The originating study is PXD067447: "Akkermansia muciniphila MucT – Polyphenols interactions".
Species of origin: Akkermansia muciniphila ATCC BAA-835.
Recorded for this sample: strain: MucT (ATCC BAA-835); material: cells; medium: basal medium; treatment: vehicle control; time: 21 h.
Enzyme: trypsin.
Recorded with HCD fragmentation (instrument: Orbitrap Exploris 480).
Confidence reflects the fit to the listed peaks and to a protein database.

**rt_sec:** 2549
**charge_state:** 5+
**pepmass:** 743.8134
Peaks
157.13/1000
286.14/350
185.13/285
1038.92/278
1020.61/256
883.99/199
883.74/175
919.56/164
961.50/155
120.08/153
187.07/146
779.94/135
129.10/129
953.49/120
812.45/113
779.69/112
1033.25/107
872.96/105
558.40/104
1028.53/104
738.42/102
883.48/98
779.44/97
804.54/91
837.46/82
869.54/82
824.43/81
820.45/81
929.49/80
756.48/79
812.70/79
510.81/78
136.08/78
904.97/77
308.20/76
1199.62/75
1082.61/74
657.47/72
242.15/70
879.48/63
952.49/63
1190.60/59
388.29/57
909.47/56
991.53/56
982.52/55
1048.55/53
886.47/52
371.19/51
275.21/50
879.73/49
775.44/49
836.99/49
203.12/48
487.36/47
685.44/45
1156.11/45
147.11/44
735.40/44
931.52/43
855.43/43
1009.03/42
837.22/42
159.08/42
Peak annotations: Imm-F 120.08 | y1-H2O 129.10 | y1 147.11 | a2 157.13 | internal-AS 159.08 | b2 185.13 | internal-GE 187.07 | b3 242.15 | y2 275.21 | internal-GEV 286.14 | b4 371.19 | y3 388.29 | y4 487.36 | y9 2+ 510.81 | y5 558.40 | y6 657.47 | y14 2+ 738.42 | y15-H2O 2+ 779.94 | y7 804.54 | y16 2+ 837.46 | y8 919.56 | y9 1020.61 | y30 3+ 1038.92 | y31 3+ 1082.61
Proposed peptide: AIGEVMPNLKGSLNGASFRVPTPTGSLTDFVAVLKK
Posterior probability: 0.90
Alternative assignments: none
Mods: none
Chemical formula: C167H276N44O49S
Calculated mass: 3714.0179 Da
Bonds covered: 16 of 35
Protein: Glyceraldehyde-3-phosphate dehydrogenase (Amuc_1417, B2UKW7)
Neutral mass: 3714.031 Da
Order not fixed by the main ion series: A1-I2, P7-V20, P21-T22, P23-L27